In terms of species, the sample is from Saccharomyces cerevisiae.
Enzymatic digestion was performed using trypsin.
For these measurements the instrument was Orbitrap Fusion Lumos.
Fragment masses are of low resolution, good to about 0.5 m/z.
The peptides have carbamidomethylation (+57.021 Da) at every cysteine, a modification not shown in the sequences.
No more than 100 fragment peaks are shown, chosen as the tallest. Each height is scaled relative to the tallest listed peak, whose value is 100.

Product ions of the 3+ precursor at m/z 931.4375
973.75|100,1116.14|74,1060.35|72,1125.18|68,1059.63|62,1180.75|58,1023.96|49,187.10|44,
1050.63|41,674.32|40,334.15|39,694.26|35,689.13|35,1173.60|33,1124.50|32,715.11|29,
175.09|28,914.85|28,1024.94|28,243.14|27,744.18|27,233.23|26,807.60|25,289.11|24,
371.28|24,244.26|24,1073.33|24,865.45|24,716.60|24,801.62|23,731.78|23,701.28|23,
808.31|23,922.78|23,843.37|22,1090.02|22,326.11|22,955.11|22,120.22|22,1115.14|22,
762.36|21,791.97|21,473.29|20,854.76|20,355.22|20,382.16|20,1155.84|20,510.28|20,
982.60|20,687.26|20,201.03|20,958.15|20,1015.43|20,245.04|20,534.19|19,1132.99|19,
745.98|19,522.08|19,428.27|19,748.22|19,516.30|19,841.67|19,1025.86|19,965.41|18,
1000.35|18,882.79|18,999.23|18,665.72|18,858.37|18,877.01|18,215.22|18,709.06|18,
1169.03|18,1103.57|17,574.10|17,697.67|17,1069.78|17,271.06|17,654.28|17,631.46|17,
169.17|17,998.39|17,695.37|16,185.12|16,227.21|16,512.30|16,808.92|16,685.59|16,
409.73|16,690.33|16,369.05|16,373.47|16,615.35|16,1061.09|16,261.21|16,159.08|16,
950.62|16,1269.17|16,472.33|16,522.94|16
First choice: DAFLEATSEDEIISRASS(+79.97)DASDLLR picked at isotope +1 [0.25] or DAFLEATSEDEIISRASSDAS(+79.97)DLLR picked at isotope +1 [0.10] or DAFLEATSEDEIISRAS(+79.97)SDASDLLR picked at isotope +1 [0.05]
Ions assigned, assuming the first:
mz,ion
120.22,immonium F
159.08,a2
175.09,y1
187.10,b2
334.15,b3
516.30,y4
674.32,y6
748.22,b7
858.37,y8-H3PO4
973.75,y18-H3PO4^2+
1023.96,y19-H3PO4^2+
1050.63,b19-H2O^2+
1059.63,b19^2+
1073.33,y19^2+
1180.75,y22-H3PO4^2+